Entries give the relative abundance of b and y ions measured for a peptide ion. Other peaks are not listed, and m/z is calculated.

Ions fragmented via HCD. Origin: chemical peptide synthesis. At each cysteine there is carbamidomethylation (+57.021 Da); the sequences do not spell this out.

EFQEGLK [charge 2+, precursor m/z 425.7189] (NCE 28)
147.113 / 53 y1, 260.197 / 13 y2, 277.118 / 2 b2, 287.663 / 11 y5(2+), 317.218 / 100 y3, 361.198 / 8 y6(2+)
405.177 / 1 b3, 446.261 / 88 y4, 574.320 / 62 y5, 721.388 / 11 y6

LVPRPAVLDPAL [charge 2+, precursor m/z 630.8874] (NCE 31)
132.102 / 13 y1, 203.139 / 8 y2, 213.160 / 21 b2, 300.192 / 64 y3, 310.213 / 10 b3, 415.219 / 11 y4
466.314 / 3 b4, 481.295 / 2 b9(2+), 524.811 / 3 y10(2+), 529.821 / 7 b10(2+), 634.404 / 6 b6, 733.472 / 9 b7
846.556 / 18 b8, 961.583 / 100 b9, 1048.615 / 30 y10, 1129.673 / 7 b11

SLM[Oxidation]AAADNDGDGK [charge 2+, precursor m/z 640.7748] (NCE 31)
201.123 / 22 b2, 204.134 / 19 y2, 319.161 / 13 y3, 348.159 / 27 b3, 376.183 / 27 y4, 419.196 / 18 b4
490.233 / 13 b5, 491.210 / 10 y5, 540.717 / 20 y11(2+), 605.253 / 22 y6, 720.279 / 40 y7, 791.317 / 73 y8
862.354 / 77 y9, 933.391 / 100 y10, 1080.426 / 20 y11

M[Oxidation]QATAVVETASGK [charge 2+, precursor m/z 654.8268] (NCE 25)
204.134 / 7 y2, 276.101 / 100 b2, 291.166 / 10 y3, 347.138 / 61 b3, 362.203 / 7 y4, 448.186 / 22 b4
463.251 / 15 y5, 519.223 / 10 b5, 592.294 / 22 y6, 618.292 / 12 b6, 691.362 / 49 y7, 717.360 / 5 b7
790.430 / 41 y8, 846.403 / 2 b8, 861.468 / 49 y9, 962.515 / 85 y10, 1033.552 / 90 y11, 1161.611 / 5 y12

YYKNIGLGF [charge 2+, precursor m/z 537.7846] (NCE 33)
166.086 / 100 y1, 223.108 / 94 y2, 327.134 / 7 b2, 336.192 / 5 y3, 370.192 / 2 b6(2+), 393.213 / 4 y4
455.229 / 2 b3, 506.297 / 5 y5, 569.272 / 13 b4, 620.340 / 3 y6, 682.356 / 11 b5, 739.377 / 23 b6
748.435 / 48 y7, 852.461 / 11 b7, 909.483 / 5 b8, 911.499 / 13 y8

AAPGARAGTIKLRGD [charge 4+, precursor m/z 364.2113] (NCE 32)
134.045 / 3 y1, 143.081 / 18 b2, 191.066 / 1 y2, 294.677 / 6 y5(2+), 297.156 / 5 b4, 347.167 / 8 y3
351.219 / 2 y6(2+), 386.563 / 2 y11(3+), 405.570 / 17 y12(3+), 430.253 / 3 y8(2+), 437.921 / 44 y13(3+), 460.251 / 51 y4
465.772 / 2 y9(2+), 543.823 / 2 y10(2+), 579.341 / 8 y11(2+), 588.346 / 45 y5, 607.852 / 100 y12(2+), 656.378 / 5 y13(2+)
701.430 / 5 y6, 859.500 / 2 y8, 930.537 / 3 y9

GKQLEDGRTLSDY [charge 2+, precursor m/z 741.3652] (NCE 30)
182.081 / 20 y1, 186.124 / 100 b2, 297.108 / 18 y2, 314.182 / 61 b3, 384.140 / 8 y3, 427.266 / 29 b4
442.733 / 3 b8(2+), 493.257 / 9 b9(2+), 549.799 / 13 b10(2+), 556.309 / 12 b5, 593.315 / 12 b11(2+), 650.828 / 58 b12(2+)
671.336 / 15 b6, 712.854 / 7 y12(2+), 754.373 / 4 y6, 811.394 / 57 y7, 884.458 / 4 b8, 926.421 / 57 y8
985.506 / 4 b9, 1055.464 / 76 y9, 1168.548 / 85 y10, 1296.607 / 45 y11

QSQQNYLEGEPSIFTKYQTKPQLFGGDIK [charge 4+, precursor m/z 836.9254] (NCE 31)
147.113 / 38 y1, 216.098 / 19 b2, 260.197 / 100 y2, 344.156 / 26 b3, 375.224 / 3 y3, 432.245 / 4 y4
472.215 / 9 b4, 487.769 / 19 y9(2+), 489.267 / 20 y5, 551.816 / 4 y10(2+), 586.258 / 18 b5, 624.340 / 2 y16(3+)
636.335 / 22 y6, 662.035 / 3 y17(3+), 666.370 / 2 y12(2+), 691.046 / 2 y18(3+), 723.397 / 63 y19(3+), 747.901 / 15 y13(2+)
749.321 / 11 b6, 749.419 / 12 y7, 766.411 / 3 y20(3+), 785.418 / 10 y21(3+), 811.949 / 12 y14(2+), 828.432 / 17 y22(3+)
862.473 / 20 y15(2+), 866.127 / 6 y23(3+), 877.478 / 6 y8, 920.481 / 3 y24(3+), 936.007 / 37 y16(2+), 958.495 / 2 y25(3+)
974.531 / 89 y9, 992.549 / 10 y17(2+), 1036.065 / 14 y18(2+), 1084.591 / 83 y19(2+), 1102.625 / 11 y10, 1149.112 / 2 y20(2+)
1177.623 / 27 y21(2+), 1203.673 / 11 y11, 1242.145 / 16 y22(2+), 1298.687 / 7 y23(2+), 1331.732 / 8 y12, 1494.795 / 13 y13
1622.890 / 5 y14, 1723.938 / 2 y15

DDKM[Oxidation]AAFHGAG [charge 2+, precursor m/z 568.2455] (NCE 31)
147.076 / 4 y2, 204.098 / 15 y3, 231.061 / 7 b2, 341.157 / 86 y4, 359.156 / 32 b3, 453.219 / 96 y9(2+)
466.700 / 66 b8(2+), 488.225 / 34 y5, 495.211 / 95 b9(2+), 506.192 / 12 b4, 510.732 / 100 y10(2+), 530.729 / 56 b10(2+)
577.229 / 14 b5, 630.299 / 83 y7, 648.266 / 18 b6, 777.335 / 86 y8, 795.334 / 37 b7, 905.430 / 8 y9
932.393 / 13 b8

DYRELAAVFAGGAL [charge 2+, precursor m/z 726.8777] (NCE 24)
132.102 / 11 y1, 203.139 / 23 y2, 260.160 / 9 y3, 317.182 / 26 y4, 388.219 / 27 y5, 410.203 / 2 b7(2+)
435.199 / 2 b3, 459.738 / 16 b8(2+), 533.272 / 43 b9(2+), 535.287 / 53 y6, 564.241 / 2 b4, 568.790 / 45 b10(2+)
597.301 / 50 b11(2+), 625.812 / 100 b12(2+), 634.356 / 13 y7, 661.330 / 26 b13(2+), 677.325 / 9 b5, 705.393 / 6 y8
748.362 / 15 b6, 776.430 / 2 y9, 819.400 / 25 b7, 918.468 / 87 b8, 1065.536 / 35 b9, 1136.573 / 31 b10
1193.595 / 13 b11, 1250.616 / 17 b12, 1321.654 / 6 b13